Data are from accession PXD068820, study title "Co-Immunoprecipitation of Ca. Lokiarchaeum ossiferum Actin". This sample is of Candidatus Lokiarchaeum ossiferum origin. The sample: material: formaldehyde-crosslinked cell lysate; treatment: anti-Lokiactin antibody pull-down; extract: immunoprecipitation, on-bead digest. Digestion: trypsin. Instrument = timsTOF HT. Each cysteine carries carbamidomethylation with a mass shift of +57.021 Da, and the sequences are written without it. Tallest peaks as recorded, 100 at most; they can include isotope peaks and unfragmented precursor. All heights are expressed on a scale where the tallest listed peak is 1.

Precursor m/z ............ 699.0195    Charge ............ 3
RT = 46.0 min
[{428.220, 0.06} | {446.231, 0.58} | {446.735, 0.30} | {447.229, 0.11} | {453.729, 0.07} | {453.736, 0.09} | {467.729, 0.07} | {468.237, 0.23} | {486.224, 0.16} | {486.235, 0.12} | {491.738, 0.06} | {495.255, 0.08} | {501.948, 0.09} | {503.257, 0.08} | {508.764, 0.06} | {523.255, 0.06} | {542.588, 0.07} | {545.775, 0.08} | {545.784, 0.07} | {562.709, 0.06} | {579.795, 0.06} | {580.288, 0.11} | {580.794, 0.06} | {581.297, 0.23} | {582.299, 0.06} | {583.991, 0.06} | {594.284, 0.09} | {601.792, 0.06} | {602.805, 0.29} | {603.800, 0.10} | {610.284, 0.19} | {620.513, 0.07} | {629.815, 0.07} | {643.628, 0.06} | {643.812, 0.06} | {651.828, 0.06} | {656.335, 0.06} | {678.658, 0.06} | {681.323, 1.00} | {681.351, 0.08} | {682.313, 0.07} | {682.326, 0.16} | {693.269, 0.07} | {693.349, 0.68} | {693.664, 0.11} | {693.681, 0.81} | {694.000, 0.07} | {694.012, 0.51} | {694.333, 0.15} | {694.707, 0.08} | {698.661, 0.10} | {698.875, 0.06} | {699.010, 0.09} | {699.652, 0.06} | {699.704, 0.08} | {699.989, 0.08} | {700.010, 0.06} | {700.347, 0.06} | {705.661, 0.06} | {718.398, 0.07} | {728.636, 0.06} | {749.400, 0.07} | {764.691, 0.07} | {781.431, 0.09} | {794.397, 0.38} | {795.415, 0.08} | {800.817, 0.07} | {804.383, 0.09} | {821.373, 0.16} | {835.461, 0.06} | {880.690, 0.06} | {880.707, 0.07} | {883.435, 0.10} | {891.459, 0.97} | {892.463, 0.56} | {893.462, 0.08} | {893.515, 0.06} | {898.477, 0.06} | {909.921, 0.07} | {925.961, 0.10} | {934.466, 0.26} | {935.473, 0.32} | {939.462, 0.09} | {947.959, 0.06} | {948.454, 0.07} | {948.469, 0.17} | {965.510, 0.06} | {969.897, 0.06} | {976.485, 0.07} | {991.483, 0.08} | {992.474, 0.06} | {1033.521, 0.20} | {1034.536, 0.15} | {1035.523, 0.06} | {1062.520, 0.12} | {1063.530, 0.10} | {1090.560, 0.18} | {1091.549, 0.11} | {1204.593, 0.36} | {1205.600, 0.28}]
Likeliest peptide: SLEGRYDLVGNPIADSNFK [0.99]
Modified residues: none; Chemical formula: C92H143N25O31; Explained intensity: 62%; Cleavages seen: 11 of 18; Species: Candidatus Lokiarchaeum; Neutral mass: 2094.037 Da; Order taken from the database: S1-L2, G4-D7, S16-K19
Assignments: 446.231 y8++, 446.735 y8++ M+1, 467.729 b8++, 495.255 y4, 503.257 y9++, 508.764 b9-NH3++, 523.255 y10-NH3++, 545.784 b10++, 581.297 y11++, 594.284 b11-NH3++, 602.805 b11++, 610.284 y5, 681.323 y6, 682.326 y6 M+1, 693.349 precursor-NH3+++, 693.681 precursor-NH3+++ M+1, 694.012 precursor-NH3+++ M+2, 794.397 y7, 821.373 b7, 883.435 y16++, 891.459 y8, 892.463 y8 M+1, 893.462 y8 M+2, 934.466 b8, 939.462 y17-NH3++, 947.959 y17++, 948.454 y17++ M+1, 1033.521 b9, 1062.520 y10, 1063.530 y10 M+1, 1090.560 b10, 1204.593 b11, 1205.600 b11 M+1